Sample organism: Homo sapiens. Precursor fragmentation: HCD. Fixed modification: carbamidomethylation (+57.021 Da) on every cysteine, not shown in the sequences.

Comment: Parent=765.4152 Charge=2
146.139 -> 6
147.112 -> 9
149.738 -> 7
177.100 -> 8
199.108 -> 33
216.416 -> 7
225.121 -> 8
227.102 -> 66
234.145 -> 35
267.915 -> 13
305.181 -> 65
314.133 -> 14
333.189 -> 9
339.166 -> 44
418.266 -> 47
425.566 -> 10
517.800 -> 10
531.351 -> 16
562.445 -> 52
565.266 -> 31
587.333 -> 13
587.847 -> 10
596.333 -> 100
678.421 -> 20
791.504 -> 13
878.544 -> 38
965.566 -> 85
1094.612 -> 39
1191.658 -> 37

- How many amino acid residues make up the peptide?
  14 residues long.

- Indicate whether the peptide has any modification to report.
  Yes, record cyclisation to pyroglutamate on the N-terminus.

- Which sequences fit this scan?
  (pyro)-QLNPESSLFIIASK 99%

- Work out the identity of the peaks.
  m/z 147.11: y(1)+
m/z 199.11: int PE-CO
m/z 225.12: b(2)+
m/z 227.10: int PE
m/z 234.15: y(2)+
m/z 305.18: y(3)+
m/z 314.13: int PES
m/z 339.17: b(3)+
m/z 418.27: y(4)+
m/z 531.35: y(5)+
m/z 565.27: b(5)+
m/z 587.33: y(11)-H2O++
m/z 596.33: y(11)++
m/z 678.42: y(6)+
m/z 791.50: y(7)+
m/z 878.54: y(8)+
m/z 965.57: y(9)+
m/z 1094.61: y(10)+
m/z 1191.66: y(11)+

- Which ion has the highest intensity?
  The annotation at m/z 596.333 is y(11)++, which stands for the last 11 residues (PESSLFIIASK), charge 2+.

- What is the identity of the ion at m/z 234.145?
  For m/z 234.145, the assignment is y(2)+: the last 2 residues (SK), charge 1+.